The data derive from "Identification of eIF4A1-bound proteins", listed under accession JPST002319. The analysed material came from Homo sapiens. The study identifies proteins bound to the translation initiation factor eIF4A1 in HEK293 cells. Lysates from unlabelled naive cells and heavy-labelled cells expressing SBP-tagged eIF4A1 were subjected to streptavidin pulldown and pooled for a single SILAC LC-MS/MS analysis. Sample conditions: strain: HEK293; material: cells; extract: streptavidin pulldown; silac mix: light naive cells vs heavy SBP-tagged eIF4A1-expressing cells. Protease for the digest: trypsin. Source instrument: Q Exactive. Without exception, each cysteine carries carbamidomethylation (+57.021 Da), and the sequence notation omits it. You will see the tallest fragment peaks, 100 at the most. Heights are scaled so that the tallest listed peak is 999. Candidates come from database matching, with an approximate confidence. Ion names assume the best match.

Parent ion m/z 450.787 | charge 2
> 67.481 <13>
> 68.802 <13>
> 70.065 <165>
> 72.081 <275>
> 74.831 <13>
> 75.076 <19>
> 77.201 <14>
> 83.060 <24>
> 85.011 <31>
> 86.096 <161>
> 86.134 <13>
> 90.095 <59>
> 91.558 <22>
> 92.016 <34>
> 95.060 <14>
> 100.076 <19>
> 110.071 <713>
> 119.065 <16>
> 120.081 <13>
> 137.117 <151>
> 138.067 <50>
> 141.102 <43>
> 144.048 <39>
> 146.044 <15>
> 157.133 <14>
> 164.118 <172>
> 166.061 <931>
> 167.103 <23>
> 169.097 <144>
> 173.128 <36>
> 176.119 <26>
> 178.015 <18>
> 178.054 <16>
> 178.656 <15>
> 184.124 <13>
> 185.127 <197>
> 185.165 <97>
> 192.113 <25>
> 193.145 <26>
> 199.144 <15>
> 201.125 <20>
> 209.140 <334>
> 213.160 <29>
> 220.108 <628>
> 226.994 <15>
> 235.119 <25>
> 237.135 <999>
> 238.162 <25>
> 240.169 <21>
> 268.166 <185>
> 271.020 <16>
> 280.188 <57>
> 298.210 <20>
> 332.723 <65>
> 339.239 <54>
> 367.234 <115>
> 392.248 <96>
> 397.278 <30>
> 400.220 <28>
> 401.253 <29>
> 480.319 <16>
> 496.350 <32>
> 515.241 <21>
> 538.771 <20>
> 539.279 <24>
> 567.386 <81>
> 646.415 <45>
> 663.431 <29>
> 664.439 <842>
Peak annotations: 185.127 [y1] | 298.210 [y2] | 397.278 [y3] | 496.350 [y4] | 567.386 [y5] | 664.439 [y6] | 332.723 [y6^2] | 401.253 [y7^2] | 237.135 [b2] | 209.140 [a2] | 141.102 [internal-PA-CO] | 169.097 [internal-PA] | 185.165 [internal-VI-CO] | 199.144 [internal-VV] | 213.160 [internal-VI] | 235.119 [internal-HP] | 268.166 [internal-PAV] | 367.234 [internal-PAVV] | 480.319 [internal-PAVVI] | 70.065 [Imm-P] | 72.081 [Imm-V] | 86.096 [Imm-L/I] | 110.071 [Imm-H]
Hits:
  VHPAVVIR[Label:13C(6)15N(4)], probability 0.99
Modifications: a heavy SILAC label on R8
Chemical formula: C35[13C]6H71N9[15N]4O9
Backbone bonds with an ion: 7 of 7
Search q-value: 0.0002
From protein: Large ribosomal subunit protein uL14 (RPL23, P62829)
Position in protein: 76-83
Protein's organism: Homo sapiens
Neutral mass: 899.559 Da
Residues the ladder does not order: none